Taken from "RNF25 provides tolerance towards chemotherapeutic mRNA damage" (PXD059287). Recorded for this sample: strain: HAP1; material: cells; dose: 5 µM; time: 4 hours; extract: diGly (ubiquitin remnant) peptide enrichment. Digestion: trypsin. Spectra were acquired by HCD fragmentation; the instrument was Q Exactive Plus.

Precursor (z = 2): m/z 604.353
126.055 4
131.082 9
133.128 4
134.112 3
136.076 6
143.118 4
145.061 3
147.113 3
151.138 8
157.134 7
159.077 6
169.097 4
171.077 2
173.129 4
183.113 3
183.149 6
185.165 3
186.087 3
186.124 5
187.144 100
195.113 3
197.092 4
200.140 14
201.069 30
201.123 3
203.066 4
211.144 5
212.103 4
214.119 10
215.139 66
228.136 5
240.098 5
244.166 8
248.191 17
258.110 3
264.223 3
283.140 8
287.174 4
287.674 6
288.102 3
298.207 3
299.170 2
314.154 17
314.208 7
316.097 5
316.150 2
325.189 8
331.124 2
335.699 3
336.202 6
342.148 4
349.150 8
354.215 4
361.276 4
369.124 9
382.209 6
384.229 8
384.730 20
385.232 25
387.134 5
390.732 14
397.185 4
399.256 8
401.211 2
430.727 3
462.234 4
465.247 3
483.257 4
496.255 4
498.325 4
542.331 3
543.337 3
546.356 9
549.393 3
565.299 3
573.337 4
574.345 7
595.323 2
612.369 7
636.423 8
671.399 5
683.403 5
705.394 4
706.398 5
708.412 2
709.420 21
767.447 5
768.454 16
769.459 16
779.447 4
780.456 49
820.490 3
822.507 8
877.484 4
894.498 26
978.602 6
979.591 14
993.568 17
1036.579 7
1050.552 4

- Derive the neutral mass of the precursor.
  Taking the proton mass 1.00728 off the m/z and then multiplying by 2 gives 1206.691 Da.

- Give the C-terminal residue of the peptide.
  Lysine (K)

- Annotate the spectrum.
  133.128 (y1-H2O) | 134.112 (y1-NH3) | 151.138 (y1) | 187.144 (a2) | 215.139 (b2) | 283.140 (NPA internal) | 298.207 (y2) | 314.208 (b3) | 382.209 (VNPA internal) | 390.732 (y7^2+) | 397.185 (NPAN internal) | 399.256 (y3) | 462.234 (NVTF internal) | 483.257 (PANVT internal) | 498.325 (y4) | 612.369 (y5) | 683.403 (y6) | 780.456 (y7) | 894.498 (y8) | 993.568 (y9)

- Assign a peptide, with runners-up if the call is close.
  TLVNPANVTFK[+4.0251] [99%]

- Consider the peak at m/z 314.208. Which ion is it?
  The signal at m/z 314.208 corresponds to b3, namely the first 3 residues (TLV), charge 1+.

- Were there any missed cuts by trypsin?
  There are none.